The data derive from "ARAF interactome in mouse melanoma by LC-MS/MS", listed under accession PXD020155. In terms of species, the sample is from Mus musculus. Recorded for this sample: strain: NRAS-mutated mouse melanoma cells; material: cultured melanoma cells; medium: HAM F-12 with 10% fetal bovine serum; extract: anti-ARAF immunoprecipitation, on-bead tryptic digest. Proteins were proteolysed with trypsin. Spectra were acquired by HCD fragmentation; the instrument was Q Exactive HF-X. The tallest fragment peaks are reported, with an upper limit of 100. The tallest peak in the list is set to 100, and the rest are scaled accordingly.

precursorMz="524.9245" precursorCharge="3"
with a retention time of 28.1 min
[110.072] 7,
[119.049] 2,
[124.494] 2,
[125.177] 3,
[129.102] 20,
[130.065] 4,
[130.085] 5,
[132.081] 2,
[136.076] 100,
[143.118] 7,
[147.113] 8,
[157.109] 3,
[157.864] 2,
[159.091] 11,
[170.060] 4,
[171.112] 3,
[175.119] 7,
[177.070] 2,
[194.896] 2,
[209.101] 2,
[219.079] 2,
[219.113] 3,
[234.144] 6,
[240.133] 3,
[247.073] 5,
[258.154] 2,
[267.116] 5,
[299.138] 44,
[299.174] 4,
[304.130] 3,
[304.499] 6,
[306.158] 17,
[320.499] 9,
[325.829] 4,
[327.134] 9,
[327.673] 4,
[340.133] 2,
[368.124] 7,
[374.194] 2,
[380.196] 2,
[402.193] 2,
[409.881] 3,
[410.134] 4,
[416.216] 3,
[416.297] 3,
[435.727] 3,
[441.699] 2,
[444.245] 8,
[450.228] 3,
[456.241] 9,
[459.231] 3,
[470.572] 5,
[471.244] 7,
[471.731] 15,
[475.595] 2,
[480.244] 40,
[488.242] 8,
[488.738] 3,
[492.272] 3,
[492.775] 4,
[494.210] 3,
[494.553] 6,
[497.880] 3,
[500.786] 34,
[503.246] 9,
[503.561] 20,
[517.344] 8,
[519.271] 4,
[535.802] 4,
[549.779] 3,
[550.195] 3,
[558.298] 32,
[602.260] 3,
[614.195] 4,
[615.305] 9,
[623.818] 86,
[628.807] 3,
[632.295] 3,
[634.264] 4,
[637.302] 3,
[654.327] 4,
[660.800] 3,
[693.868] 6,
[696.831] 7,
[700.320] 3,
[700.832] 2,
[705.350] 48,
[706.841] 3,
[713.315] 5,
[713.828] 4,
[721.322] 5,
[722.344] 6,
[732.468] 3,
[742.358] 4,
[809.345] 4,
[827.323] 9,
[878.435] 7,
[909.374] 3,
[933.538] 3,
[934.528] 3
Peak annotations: {"y_1 +R": 175.12, "y_6^2": 380.20, "y_7^2 +K": 444.25, "y_8^2 +L": 500.79, "y_9^2 +D": 558.30, "y_10^2 +M": 623.82, "y_10^3": 416.22, "y_11^2 +Y": 705.35, "y_11^3": 470.57, "b_2 +YY": 327.13, "y_1-H2O": 157.11, "y_6-NH3": 742.36, "y_7-NH3^2": 435.73, "y_8-NH3^2": 492.27, "y_10-NH3^2": 615.31, "y_11-NH3^2": 696.83, "a_2": 299.14, "int(MD-CO)": 219.08, "int(MD)": 247.07, "int(YMD)": 410.13, "imm. Y": 136.08}
Top candidate: YYMDLKENQRGR
Probability correct: 99%
Elemental formula: C67H105N21O21S
Calculated mass: 1571.7515 Da
Matched intensity: 50%
Cleavages seen: 7 of 11
Source protein: Transcriptional activator protein Pur-alpha (Pura, P42669)
Residues: 154-165
Protein's organism: Mus musculus
Neutral mass: 1571.752 Da